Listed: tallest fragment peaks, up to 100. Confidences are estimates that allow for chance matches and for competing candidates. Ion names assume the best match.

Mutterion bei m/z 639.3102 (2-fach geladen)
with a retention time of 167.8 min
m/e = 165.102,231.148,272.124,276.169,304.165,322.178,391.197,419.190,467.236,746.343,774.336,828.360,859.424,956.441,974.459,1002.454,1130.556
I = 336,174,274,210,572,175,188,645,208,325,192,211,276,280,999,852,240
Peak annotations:
y6	746.343
y7	859.424
y8	974.459
y9	1130.556
b2	304.165
b3	419.190
y8-H2O	956.441
a2	276.169
a3	391.197
internal K(+27.99)D	272.124
Best hit: FK(+27.99)DLGEEHFK
Match confidence: very low
Could also be: (+27.99)-FKDLGEEHFK (very low)
Same sequence; the site is what is uncertain.
Neutral mass: 1276.606 Da

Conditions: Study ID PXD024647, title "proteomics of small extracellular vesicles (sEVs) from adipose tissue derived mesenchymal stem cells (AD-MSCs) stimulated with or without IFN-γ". organism=Homo sapiens. Conditions of this sample: strain: adipose tissue-derived mesenchymal stem cells (passage 4); material: small extracellular vesicles from culture supernatant; treatment: interferon gamma pre-conditioning; medium: serum-free advanced DMEM with GlutaMAX; time: 48 h conditioning; extract: ultracentrifugation-enriched small extracellular vesicles, tryptic digest. Cleavage enzyme: trypsin. The mass spectrometer was Q Exactive HF.